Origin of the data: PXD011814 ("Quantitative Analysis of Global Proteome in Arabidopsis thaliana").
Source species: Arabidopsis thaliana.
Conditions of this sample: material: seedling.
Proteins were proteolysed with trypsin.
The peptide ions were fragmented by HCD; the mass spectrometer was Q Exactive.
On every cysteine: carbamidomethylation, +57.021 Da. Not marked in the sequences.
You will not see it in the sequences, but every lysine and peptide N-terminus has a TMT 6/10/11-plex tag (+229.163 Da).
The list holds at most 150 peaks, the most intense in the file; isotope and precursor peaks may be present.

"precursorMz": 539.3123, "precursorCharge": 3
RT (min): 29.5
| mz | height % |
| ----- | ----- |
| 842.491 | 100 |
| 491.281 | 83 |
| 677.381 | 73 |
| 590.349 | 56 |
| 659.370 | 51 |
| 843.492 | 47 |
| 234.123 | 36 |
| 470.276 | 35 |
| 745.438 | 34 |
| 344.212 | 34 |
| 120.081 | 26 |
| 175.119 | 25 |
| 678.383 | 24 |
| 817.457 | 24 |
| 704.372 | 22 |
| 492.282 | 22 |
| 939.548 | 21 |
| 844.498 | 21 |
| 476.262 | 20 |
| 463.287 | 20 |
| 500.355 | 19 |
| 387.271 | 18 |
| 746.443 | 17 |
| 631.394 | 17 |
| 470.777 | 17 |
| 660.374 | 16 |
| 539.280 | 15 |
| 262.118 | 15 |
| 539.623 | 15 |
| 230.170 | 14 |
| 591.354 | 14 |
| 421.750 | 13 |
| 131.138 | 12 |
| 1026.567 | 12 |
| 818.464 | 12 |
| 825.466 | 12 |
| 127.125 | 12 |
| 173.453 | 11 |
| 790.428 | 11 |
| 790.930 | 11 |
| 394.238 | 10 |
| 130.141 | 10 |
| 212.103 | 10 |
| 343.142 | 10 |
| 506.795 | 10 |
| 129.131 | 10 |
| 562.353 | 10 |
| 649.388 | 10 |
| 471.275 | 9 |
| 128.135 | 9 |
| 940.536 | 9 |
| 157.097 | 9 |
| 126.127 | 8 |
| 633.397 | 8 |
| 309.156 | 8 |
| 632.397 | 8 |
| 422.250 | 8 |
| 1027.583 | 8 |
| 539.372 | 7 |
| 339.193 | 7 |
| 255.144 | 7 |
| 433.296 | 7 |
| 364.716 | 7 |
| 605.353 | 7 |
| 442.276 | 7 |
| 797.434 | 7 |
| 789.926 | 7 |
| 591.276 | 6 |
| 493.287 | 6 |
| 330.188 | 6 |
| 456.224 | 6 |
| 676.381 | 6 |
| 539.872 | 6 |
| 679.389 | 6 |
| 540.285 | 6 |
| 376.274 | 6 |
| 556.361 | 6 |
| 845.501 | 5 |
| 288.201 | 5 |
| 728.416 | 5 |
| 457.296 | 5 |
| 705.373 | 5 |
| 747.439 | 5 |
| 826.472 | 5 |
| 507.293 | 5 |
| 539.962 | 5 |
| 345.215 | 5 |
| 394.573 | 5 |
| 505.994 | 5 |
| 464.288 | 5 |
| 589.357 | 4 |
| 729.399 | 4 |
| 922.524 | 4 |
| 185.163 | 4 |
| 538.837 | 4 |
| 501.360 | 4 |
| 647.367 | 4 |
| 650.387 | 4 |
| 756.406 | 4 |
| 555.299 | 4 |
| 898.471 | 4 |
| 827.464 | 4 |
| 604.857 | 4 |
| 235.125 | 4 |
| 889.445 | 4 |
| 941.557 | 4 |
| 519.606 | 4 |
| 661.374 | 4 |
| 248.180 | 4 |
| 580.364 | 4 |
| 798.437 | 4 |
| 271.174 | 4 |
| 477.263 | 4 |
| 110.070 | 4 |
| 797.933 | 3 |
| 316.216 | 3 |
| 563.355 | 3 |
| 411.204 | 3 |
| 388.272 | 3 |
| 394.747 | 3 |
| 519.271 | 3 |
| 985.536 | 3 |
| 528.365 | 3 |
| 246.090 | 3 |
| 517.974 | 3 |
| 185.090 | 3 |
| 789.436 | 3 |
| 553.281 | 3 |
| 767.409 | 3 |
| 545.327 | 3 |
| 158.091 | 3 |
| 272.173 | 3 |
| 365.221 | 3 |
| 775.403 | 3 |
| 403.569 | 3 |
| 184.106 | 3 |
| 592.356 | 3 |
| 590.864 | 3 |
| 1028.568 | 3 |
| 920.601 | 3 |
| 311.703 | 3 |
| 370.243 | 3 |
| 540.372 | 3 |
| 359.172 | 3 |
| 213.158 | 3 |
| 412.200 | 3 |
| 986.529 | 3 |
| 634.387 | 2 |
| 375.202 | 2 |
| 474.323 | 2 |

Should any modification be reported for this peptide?
None to report.

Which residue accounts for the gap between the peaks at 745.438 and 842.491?
Gap of 97.053 observed, consistent with residue mass 97.053 for proline (P).

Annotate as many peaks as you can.
175.119 (y1) | 288.201 (y2) | 387.271 (y3) | 500.355 (y4) | 631.394 (y5) | 745.438 (y6) | 842.491 (y7) | 421.750 (y7^2) | 939.548 (y8) | 470.276 (y8^2) | 1026.567 (y9) | 344.212 (b1) | 491.281 (b2) | 590.349 (b3) | 677.381 (b4) | 985.536 (b7) | 158.091 (y1-NH3) | 271.174 (y2-NH3) | 370.243 (y3-NH3) | 728.416 (y6-NH3) | 825.466 (y7-NH3) | 922.524 (y8-NH3) | 659.370 (b4-H2O) | 316.216 (a1) | 463.287 (a2) | 562.353 (a3) | 649.388 (a4) | 157.097 (SP-CO internal) | 184.106 (PN-CO internal) | 185.090 (SP internal) | 185.163 (IV-CO internal) | 212.103 (PN internal) | 213.158 (IV internal) | 246.090 (NM internal) | 309.156 (PPN internal) | 343.142 (PNM internal) | 359.172 (NMI internal) | 456.224 (PNMI internal) | 553.281 (PPNMI internal) | 555.299 (PNMIV internal) | 120.081 (imm(F)) | 230.170 (tag ion) | 126.127 (reporter) | 127.125 (reporter) | 128.135 (reporter) | 129.131 (reporter) | 130.141 (reporter) | 131.138 (reporter) | 345.215 (b1 iso1) | 388.272 (y3 iso1) | 422.250 (y7^2 iso1) | 464.288 (a2 iso1) | 470.777 (y8^2 iso1) | 471.275 (y8^2 iso2) | 492.282 (b2 iso1) | 493.287 (b2 iso2) | 501.360 (y4 iso1) | 563.355 (a3 iso1) | 591.354 (b3 iso1) | 592.356 (b3 iso2) | 632.397 (y5 iso1) | 650.387 (a4 iso1) | 660.374 (b4-H2O iso1) | 661.374 (b4-H2O iso2) | 678.383 (b4 iso1) | 679.389 (b4 iso2) | 746.443 (y6 iso1) | 747.439 (y6 iso2) | 826.472 (y7-NH3 iso1) | 843.492 (y7 iso1) | 844.498 (y7 iso2) | 845.501 (y7 iso3)

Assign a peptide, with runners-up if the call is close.
NFVSPPNMIVIR (0.99)

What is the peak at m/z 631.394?
The ion y5 gives the peak at m/z 631.394; it corresponds to the last 5 residues (MIVIR), charge 1+.

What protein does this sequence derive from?
protein-synthesizing GTPase (At1g04170, A0A384KBB6), residues 242 to 253; the same sequence is also encoded elsewhere (other genes: 1).

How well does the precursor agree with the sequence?
Expected m/z 539.3112; deviation +2.0 ppm.

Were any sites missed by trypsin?
Count: 0.